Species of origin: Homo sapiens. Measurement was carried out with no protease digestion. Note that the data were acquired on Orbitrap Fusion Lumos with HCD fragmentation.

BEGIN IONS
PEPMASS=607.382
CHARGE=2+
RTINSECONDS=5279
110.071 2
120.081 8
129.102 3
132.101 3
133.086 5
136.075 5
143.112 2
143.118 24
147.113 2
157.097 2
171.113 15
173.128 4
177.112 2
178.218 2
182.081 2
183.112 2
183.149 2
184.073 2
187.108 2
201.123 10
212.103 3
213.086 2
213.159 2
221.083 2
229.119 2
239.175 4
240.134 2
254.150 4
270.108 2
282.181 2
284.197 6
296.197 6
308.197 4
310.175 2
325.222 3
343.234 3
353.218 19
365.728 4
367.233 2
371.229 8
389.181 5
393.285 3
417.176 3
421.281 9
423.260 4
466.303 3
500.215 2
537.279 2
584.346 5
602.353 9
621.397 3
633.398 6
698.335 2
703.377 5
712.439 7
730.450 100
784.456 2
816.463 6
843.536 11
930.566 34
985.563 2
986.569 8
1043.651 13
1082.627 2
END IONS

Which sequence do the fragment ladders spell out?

The 2+ precursor at m/z 607.382 corresponds to a neutral mass of 1212.749 Da.

y fragments, read from the C-terminus, starting with one water and one proton (19.018):
y1 147.113: +128.095 = K
y2 310.175: +163.062 = Y
y3 423.260: +113.085 = L/I
y5 633.398: +210.138 = a gap that may be L/I + P (this step gives no order)
y6 730.450: +97.052 = P
y7 843.536: +113.086 = L/I
y8 930.566: +87.030 = S
y9 1043.651: +113.085 = L/I
How far from the last y ion to MH+? 170.11 = a gap that may be A + V, or G + L/I (this step gives no order)

Beginning at a proton (1.007), read the b ions from the N-terminus:
b2 171.113: +170.106 = a gap that may be A + V, or G + L/I (this step gives no order)
b3 284.197: +113.084 = L/I
b4 371.229: +87.032 = S

What the steps support is (170.106 Da)LSLP(210.138 Da)LYK; they leave the rest open. Mass does not tell L from I, so L stands for either.

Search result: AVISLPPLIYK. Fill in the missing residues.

Gap 170.106 -> AV (170.106)
Gap 210.138 -> PL (210.137)
The whole peptide comes to 1212.748 Da, against 1212.749 measured.

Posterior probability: 99%
Identified fragments: 129.10 = y1-H2O | 136.08 = imm Y | 143.12 = a2 | 147.11 = y1 | 171.11 = b2 | 173.13 = int(IS-CO) | 183.11 = int(IS-H2O) | 201.12 = int(IS) | 213.16 = int(VI) | 284.20 = b3 | 308.20 = int(LPP) | 310.18 = y2 | 343.23 = a4 | 353.22 = b4-H2O | 365.73 = y6++ | 371.23 = b4 | 421.28 = int(LPPL) | 423.26 = y3 | 466.30 = b5-H2O | 584.35 = int(PPLIY) | 633.40 = y5 | 730.45 = y6 | 843.54 = y7 | 930.57 = y8 | 1043.65 = y9